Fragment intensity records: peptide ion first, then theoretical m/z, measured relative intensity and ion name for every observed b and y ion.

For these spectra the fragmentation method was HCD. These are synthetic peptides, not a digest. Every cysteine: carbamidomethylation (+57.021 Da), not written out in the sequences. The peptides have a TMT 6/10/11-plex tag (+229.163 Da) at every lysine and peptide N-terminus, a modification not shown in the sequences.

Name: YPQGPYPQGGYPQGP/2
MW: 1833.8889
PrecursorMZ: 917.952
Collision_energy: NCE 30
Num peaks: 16
116.071 4 y1
173.092 8 y2
301.151 6 y3
393.234 18 b1
398.203 100 y4
561.267 5 y5
618.345 16 b3
675.366 9 b4
772.419 1 b5
900.421 8 y9
935.482 56 b6
1160.594 12 b8
1217.615 5 b9
1274.637 15 b10
1437.700 51 b11
1442.670 2 y14

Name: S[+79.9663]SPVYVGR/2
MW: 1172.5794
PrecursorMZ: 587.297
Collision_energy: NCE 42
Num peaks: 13
175.119 100 y1
232.140 31 y2
331.209 20 y3
345.700 5 y6++
397.169 21 b1
484.201 7 b2
494.272 21 y4
581.253 1 b3
593.341 7 y5
680.322 21 b4
690.393 38 y6
777.425 22 y7
843.385 8 b5

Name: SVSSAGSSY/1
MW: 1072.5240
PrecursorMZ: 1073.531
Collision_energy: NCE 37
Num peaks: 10
182.081 3 y1
269.113 2 y2
317.202 100 b1
416.271 60 b2
503.303 68 b3
590.335 72 b4
661.372 36 b5
718.393 43 b6
805.425 25 b7
892.457 9 b8

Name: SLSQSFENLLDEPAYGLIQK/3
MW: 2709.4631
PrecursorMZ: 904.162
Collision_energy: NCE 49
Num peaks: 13
317.202 70 b1
376.276 100 y1
430.286 61 b2
504.334 61 y2
517.318 73 b3
645.377 85 b4
730.502 9 y4
732.409 94 b5
787.524 24 y5
879.477 25 b6
950.587 8 y6
1008.520 42 b7
1122.563 37 b8

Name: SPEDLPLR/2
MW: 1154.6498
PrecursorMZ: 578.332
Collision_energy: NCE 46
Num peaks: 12
175.119 90 y1
288.203 6 y2
317.202 48 b1
385.256 28 y3
498.340 89 y4
543.298 14 b3
613.367 8 y5
658.325 100 b4
742.409 2 y6
771.409 12 b5
839.462 7 y7
868.461 1 b6

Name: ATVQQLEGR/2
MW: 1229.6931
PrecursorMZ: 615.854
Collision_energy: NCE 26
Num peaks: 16
175.119 18 y1
232.140 100 y2
301.207 29 b1
361.183 5 y3
402.255 12 b2
474.267 5 y4
501.323 18 b3
602.326 5 y5
629.382 17 b4
730.384 9 y6
757.441 21 b5
829.453 7 y7
870.525 14 b6
930.500 18 y8
999.567 45 b7
1056.589 7 b8

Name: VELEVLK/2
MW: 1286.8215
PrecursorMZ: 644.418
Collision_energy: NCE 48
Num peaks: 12
329.239 56 b1
376.276 58 y1
458.281 100 b2
489.360 35 y2
571.365 35 b3
588.428 18 y3
700.408 81 b4
717.471 9 y4
799.476 17 b5
830.555 6 y5
912.560 3 b6
959.597 4 y6

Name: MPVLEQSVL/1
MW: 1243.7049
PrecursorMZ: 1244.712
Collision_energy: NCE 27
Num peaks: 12
361.211 74 b1
446.261 3 y4
458.263 5 b2
557.332 55 b3
575.304 2 y5
670.416 60 b4
688.388 2 y6
799.459 87 b5
884.509 61 y8
927.517 71 b6
1014.549 74 b7
1113.618 100 b8

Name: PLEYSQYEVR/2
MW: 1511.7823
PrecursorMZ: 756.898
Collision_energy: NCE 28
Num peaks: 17
175.119 43 y1
274.187 100 y2
403.230 4 y3
440.307 22 b2
566.293 4 y4
569.350 41 b3
694.352 2 y5
732.413 20 b4
781.384 12 y6
819.445 9 b5
944.447 29 y7
947.504 27 b6
1073.490 13 y8
1110.567 14 b7
1186.574 5 y9
1239.609 40 b8
1338.678 13 b9